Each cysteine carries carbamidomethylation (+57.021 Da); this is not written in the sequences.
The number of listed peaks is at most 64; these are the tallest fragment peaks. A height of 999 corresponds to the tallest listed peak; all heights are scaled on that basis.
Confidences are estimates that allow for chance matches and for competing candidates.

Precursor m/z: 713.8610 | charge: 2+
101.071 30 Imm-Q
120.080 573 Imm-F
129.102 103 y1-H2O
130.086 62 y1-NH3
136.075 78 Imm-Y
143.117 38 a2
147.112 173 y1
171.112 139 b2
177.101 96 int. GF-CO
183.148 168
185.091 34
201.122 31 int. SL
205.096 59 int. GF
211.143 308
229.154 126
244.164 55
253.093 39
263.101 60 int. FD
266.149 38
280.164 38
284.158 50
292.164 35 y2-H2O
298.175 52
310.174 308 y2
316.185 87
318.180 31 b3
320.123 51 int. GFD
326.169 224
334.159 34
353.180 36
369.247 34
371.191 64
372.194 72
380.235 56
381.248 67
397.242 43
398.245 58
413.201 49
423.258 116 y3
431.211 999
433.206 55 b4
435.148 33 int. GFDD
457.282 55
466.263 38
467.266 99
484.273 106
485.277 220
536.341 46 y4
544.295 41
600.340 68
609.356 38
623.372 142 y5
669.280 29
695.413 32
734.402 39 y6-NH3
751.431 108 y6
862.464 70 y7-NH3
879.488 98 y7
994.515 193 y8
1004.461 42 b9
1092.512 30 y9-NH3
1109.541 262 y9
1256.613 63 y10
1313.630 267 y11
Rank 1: IGFDDQQSLIYK, 99%
Modified residues: none; Formula: C65H99N15O21; Cleavages seen: 11 of 11; From protein: Acidic mammalian chitinase-like (LOC116305530, A0A6P8IZG9); Position in protein: 612-623; Neutral mass: 1425.707 Da; Cleavage: one end was not made by the enzyme; Order taken from the database: none

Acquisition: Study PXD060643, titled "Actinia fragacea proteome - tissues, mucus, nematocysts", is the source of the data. Organism: Actinia fragacea. Sample details: extract: SDT buffer protein extract, trypsin digest. Digestion of the proteins employed trypsin. Spectra were recorded on Q Exactive HF using HCD fragmentation.